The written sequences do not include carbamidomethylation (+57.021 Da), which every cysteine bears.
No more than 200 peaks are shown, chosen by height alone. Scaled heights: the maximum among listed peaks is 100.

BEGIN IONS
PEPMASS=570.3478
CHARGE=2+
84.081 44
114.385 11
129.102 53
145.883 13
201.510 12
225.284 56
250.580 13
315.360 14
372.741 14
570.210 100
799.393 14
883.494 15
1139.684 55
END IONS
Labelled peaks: 883.494 y9, 129.102 y1-H2O, 1139.684 prec, 84.081 immonium K-NH3
Proposed peptides: {"KKSATAVAHVK": "tentative, 60%"}

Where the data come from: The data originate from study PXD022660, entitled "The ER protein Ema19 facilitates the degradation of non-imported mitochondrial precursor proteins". Species in the dataset: Chlamydomonas reinhardtii and Saccharomyces cerevisiae. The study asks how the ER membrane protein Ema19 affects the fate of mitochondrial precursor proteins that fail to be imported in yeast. Recorded for this sample: material: cell lysate; medium: full medium with 2% glucose; extract: GFP-Trap co-immunoprecipitation, on-bead tryptic digest. Digestion of the proteins employed trypsin. For these measurements the instrument was Q Exactive HF. The peak lists were processed by MaxQuant, which moves fragments of known charge to their 1+ m/z.